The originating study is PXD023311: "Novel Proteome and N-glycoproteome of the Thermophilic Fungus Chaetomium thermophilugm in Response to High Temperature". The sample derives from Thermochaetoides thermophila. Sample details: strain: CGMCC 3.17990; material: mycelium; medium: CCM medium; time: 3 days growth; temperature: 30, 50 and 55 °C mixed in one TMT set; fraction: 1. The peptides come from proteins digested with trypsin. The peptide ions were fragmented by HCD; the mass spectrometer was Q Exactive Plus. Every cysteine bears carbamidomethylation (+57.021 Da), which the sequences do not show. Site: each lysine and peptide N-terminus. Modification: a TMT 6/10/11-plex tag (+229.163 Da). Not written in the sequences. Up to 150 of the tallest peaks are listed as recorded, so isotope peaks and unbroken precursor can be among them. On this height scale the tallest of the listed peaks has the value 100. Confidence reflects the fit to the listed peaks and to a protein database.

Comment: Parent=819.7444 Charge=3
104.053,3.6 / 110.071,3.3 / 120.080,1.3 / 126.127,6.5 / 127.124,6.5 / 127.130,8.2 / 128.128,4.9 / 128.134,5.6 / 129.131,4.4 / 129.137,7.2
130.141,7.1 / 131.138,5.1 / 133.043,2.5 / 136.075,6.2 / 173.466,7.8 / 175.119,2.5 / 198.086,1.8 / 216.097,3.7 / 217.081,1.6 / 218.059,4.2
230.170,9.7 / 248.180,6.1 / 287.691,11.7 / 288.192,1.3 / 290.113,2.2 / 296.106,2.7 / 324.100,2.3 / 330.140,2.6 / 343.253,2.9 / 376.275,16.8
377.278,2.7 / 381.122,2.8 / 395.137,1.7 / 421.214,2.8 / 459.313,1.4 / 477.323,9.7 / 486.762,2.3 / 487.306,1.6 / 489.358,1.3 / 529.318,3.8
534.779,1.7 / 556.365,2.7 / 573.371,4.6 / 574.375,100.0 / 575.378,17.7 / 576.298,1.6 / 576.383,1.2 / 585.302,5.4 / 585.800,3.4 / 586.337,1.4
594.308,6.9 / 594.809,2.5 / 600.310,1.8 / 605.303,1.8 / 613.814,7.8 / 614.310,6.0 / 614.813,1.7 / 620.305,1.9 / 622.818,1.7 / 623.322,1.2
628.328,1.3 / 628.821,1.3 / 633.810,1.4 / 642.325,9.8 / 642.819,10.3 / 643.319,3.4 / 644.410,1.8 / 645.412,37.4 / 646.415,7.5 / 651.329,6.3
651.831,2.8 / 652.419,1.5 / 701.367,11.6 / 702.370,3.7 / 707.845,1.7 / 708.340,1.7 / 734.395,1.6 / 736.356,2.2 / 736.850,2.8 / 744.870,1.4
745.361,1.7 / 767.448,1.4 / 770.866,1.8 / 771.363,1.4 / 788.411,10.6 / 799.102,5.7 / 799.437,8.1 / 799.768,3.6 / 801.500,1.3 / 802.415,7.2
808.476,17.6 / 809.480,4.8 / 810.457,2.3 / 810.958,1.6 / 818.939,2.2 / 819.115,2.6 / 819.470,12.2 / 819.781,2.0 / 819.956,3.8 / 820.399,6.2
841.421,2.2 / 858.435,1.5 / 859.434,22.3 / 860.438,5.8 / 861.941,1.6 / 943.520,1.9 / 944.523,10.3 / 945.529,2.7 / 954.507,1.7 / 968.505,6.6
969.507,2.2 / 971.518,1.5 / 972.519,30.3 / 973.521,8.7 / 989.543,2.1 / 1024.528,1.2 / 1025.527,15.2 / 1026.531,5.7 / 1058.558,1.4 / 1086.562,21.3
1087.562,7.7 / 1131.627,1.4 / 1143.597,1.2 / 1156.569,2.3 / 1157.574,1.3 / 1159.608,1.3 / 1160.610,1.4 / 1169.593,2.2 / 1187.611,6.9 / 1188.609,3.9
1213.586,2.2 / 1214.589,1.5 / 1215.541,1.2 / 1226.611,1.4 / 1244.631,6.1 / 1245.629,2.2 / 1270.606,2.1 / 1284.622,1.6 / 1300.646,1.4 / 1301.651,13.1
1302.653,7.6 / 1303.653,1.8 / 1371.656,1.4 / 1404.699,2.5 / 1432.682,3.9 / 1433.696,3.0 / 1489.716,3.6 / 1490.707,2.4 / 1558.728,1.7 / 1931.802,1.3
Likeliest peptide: IGEGDTGLNTGGMGCYAPTK
Confidence: 0.99
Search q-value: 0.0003
Source protein: Putative bifunctional purine biosynthetic protein (CTHT_0070180, G0SHI9)
Location: 221-240
Neutral mass: 2456.211 Da
Order not fixed by the main ion series: G2-E3
Matched peaks: 104.053 is imm. M, 126.127 is reporter ion, 127.124 is reporter ion, 127.130 is reporter ion, 128.128 is reporter ion, 128.134 is reporter ion, 129.131 is reporter ion, 129.137 is reporter ion, 130.141 is reporter ion, 131.138 is reporter ion, 133.043 is imm. C(cam), 136.075 is imm. Y, 198.086 is internal NT-H2O, 216.097 is internal NT, 217.081 is internal DT, 218.059 is internal GC, 230.170 is intact tag, 287.691 is y3^2, 288.192 is y3^2 M+1, 296.106 is internal CY-CO, 324.100 is internal CY, 330.140 is internal NTGG, 343.253 is b1, 376.275 is y1, 377.278 is y1 M+1, 381.122 is internal GCY, 395.137 is internal CYA, 459.313 is y2-H2O, 477.323 is y2, 529.318 is b3, 556.365 is y3-H2O, 574.375 is y3, 575.378 is y3 M+1, 576.383 is y3 M+2, 586.337 is b4, 645.412 is y4, 646.415 is y4 M+1, 701.367 is b5, 702.370 is b5 M+1, 802.415 is b6, 808.476 is y5, 809.480 is y5 M+1, 841.421 is b7-H2O, 859.434 is b7, 860.438 is b7 M+1, 944.523 is a8, 945.529 is a8 M+1, 954.507 is b8-H2O, 968.505 is y6, 969.507 is y6 M+1, 972.519 is b8, 973.521 is b8 M+1, 1025.527 is y7, 1026.531 is y7 M+1, 1086.562 is b9, 1087.562 is b9 M+1, 1156.569 is y8, 1157.574 is y8 M+1, 1159.608 is a10, 1160.610 is a10 M+1, 1169.593 is b10-H2O, 1187.611 is b10, 1188.609 is b10 M+1, 1213.586 is y9, 1214.589 is y9 M+1, 1226.611 is b11-H2O, 1244.631 is b11, 1245.629 is b11 M+1, 1270.606 is y10, 1284.622 is b12-NH3, 1301.651 is b12, 1302.653 is b12 M+1, 1303.653 is b12 M+2, 1371.656 is y11, 1404.699 is a13, 1432.682 is b13, 1433.696 is b13 M+1, 1489.716 is b14, 1490.707 is b14 M+1